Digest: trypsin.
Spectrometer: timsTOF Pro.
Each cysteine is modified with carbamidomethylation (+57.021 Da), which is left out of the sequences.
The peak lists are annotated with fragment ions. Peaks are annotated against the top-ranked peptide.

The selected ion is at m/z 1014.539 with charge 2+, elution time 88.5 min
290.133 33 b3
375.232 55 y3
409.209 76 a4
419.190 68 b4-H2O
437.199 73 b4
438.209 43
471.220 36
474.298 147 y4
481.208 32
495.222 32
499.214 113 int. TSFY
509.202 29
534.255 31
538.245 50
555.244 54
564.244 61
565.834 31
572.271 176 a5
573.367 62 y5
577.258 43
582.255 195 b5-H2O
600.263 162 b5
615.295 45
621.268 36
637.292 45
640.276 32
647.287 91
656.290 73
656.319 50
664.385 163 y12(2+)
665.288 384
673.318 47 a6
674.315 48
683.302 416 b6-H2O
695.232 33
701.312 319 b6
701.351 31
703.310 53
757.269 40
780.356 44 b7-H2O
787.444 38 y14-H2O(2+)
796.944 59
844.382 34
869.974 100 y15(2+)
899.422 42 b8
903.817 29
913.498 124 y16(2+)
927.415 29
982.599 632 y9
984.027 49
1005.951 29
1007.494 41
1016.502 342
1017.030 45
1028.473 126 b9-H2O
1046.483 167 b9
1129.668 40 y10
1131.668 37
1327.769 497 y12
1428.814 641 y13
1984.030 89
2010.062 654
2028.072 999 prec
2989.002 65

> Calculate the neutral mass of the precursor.
2027.063 Da, i.e. (m/z − 1.00728) × 2.

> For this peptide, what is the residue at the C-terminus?
Arginine [R].

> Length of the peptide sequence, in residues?
It contains 18 residues.

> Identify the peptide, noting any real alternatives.
TTSFYTPTFPLQAVVTVR
Conf.: near certain

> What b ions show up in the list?
b3, b4, b5, b6, b8 and b9.

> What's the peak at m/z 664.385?
m/z 664.385, ion y12(2+), the last 12 residues (PTFPLQAVVTVR), charge 2+.

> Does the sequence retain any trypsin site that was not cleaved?
None were missed.

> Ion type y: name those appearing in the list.
y3, y4, y5, y9, y10, y12, y13, y15 and y16.